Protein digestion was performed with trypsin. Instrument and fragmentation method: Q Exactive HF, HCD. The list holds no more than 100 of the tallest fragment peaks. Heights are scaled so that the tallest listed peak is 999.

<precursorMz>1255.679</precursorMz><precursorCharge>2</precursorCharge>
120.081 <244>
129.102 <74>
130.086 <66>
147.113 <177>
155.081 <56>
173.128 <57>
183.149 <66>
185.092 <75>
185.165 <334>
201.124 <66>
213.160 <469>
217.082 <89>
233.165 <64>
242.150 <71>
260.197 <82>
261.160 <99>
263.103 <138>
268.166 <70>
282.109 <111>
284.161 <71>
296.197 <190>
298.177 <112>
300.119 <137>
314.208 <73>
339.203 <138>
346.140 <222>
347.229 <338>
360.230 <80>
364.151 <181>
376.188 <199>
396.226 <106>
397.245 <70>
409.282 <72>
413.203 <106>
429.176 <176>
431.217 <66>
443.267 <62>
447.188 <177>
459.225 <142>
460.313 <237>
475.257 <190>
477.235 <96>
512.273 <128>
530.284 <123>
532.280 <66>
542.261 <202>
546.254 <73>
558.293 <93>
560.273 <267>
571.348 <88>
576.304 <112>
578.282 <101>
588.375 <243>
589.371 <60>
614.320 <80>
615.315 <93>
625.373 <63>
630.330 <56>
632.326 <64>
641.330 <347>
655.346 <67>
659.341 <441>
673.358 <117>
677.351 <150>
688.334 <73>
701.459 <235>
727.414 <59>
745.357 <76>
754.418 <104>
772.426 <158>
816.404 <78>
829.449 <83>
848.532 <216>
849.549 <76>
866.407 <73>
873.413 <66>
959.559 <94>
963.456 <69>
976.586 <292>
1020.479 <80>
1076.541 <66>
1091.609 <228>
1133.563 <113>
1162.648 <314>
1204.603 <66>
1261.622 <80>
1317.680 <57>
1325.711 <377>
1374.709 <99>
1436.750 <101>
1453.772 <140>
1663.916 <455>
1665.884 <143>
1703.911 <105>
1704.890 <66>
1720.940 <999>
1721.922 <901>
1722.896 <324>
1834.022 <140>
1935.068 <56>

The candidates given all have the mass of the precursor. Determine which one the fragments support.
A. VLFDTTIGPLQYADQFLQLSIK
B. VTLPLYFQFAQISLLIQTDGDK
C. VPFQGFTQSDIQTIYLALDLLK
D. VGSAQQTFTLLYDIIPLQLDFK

It's A: VLFDTTIGPLQYADQFLQLSIK.

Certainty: high
Explained peaks:
120.081: imm(F)
129.102: y1-H2O
130.086: y1-NH3
147.113: y1
155.081: internal GP
173.128: internal LS-CO
185.165: a2
201.124: internal LS
213.160: b2
217.082: internal DT
233.165: internal LF-CO
242.150: internal LQ
260.197: y2
261.160: internal LF
263.103: internal FD
268.166: internal IGP
296.197: internal LSI-H2O
314.208: internal LSI
339.203: internal PLQ
346.140: internal FDT-H2O
347.229: y3
360.230: b3
364.151: internal FDT
376.188: internal LFD
396.226: internal GPLQ
431.217: internal DTTI
460.313: y4
475.257: b4
477.235: internal LFDT
558.293: b5-H2O
571.348: y5-NH3
576.304: b5
588.375: y5
659.341: b6-H2O
677.351: b6
688.334: internal PLQYAD
701.459: y6
772.426: b7-H2O
829.449: b8-H2O
848.532: y7
959.559: y8-NH3
976.586: y8
1091.609: y9
1162.648: y10
1325.711: y11
1436.750: y12-NH3
1453.772: y12
1663.916: y14
1703.911: y15-NH3
1720.940: y15
1834.022: y16
1935.068: y17